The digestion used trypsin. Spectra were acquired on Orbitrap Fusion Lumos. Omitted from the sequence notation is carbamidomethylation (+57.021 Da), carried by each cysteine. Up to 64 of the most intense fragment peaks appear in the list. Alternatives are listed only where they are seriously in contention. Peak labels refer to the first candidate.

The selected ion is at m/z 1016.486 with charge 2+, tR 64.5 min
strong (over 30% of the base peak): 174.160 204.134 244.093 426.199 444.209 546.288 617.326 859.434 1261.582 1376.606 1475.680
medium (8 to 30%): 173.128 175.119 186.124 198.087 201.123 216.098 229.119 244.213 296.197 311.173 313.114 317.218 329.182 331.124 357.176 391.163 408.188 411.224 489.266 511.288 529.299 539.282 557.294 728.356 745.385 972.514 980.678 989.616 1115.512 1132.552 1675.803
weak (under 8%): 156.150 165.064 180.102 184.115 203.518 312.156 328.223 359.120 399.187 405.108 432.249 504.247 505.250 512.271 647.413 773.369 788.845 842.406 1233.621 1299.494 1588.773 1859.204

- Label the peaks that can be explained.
  204.134 [y2] | 317.218 [y3] | 432.249 [y4] | 489.266 [y5] | 546.288 [y6] | 617.326 [y7] | 745.385 [y8] | 859.434 [y9] | 972.514 [y10] | 1132.552 [y11] | 1261.582 [y12] | 1376.606 [y13] | 1475.680 [y14] | 1588.773 [y15] | 1675.803 [y16] | 229.119 [b2] | 357.176 [b3] | 444.209 [b4] | 557.294 [b5] | 186.124 [y2-18] | 728.356 [y8-17] | 842.406 [y9-17] | 1115.512 [y11-17] | 426.199 [b4-18] | 539.282 [b5-18] | 201.123 [a2] | 329.182 [a3] | 529.299 [a5] | 198.087 [internal-QS-18] | 216.098 [internal-QS] | 244.093 [internal-DQ] | 313.114 [internal-DQS-18] | 331.124 [internal-DQS] | 405.108 [internal-DEC]

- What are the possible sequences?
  {"LDQSIVDECINQAGGDIGK": "very strong"}

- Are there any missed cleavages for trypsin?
  No, none.